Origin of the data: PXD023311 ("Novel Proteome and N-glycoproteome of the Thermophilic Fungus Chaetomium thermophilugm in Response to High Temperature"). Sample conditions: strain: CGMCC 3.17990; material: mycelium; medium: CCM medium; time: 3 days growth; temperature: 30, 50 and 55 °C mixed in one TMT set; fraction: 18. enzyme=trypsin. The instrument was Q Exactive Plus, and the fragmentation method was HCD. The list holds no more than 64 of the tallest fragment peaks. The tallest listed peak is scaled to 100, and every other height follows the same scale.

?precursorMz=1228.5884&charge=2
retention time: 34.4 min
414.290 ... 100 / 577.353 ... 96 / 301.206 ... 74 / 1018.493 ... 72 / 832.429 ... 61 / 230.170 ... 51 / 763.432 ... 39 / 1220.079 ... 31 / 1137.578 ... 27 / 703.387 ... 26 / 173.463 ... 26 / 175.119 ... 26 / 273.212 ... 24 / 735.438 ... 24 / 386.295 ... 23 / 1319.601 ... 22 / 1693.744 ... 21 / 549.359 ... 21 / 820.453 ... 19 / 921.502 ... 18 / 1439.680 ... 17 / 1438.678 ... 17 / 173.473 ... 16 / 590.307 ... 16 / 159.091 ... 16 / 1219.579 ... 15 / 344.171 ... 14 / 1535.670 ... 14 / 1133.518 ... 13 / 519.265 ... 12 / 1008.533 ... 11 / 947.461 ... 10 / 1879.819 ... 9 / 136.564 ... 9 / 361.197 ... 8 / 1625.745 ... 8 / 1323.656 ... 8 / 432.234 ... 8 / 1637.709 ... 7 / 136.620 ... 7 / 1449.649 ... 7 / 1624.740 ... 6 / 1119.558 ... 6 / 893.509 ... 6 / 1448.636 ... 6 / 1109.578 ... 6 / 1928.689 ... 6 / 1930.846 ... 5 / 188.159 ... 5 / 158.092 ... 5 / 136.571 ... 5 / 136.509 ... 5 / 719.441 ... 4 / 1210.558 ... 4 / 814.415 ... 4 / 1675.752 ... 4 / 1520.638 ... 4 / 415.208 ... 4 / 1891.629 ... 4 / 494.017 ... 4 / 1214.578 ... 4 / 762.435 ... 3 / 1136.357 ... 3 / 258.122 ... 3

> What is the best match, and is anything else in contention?
(+229.16)-ALYWGTSEWDADEIASAWR [99%]

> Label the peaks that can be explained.
175.119 is y1 | 361.197 is y2 | 432.234 is y3 | 519.265 is y4 | 590.307 is y5 | 703.387 is y6 | 832.429 is y7 | 947.461 is y8 | 1018.493 is y9 | 1133.518 is y10 | 1319.601 is y11 | 1448.636 is y12 | 1535.670 is y13 | 1693.744 is y15 | 1879.819 is y16 | 301.206 is b1 | 414.290 is b2 | 577.353 is b3 | 763.432 is b4 | 820.453 is b5 | 921.502 is b6 | 1008.533 is b7 | 1137.578 is b8 | 1323.656 is b9 | 1438.678 is b10 | 1624.740 is b12 | 158.092 is y1-NH3 | 344.171 is y2-NH3 | 415.208 is y3-NH3 | 814.415 is y7-H2O | 1119.558 is b8-H2O | 273.212 is a1 | 386.295 is a2 | 549.359 is a3 | 735.438 is a4 | 893.509 is a6 | 1109.578 is a8 | 1219.579 is precursor-H2O²⁺ | 1220.079 is precursor-NH3²⁺ | 258.122 is internal AW | 159.091 is imm W | 230.170 is whole tag | 1439.680 is b10+i | 1449.649 is y12+i | 1625.745 is b12+i

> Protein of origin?
Putative voltage-gated protein (CTHT_0063760, G0SEH4, Chaetomium thermophilum), residues 159 to 177.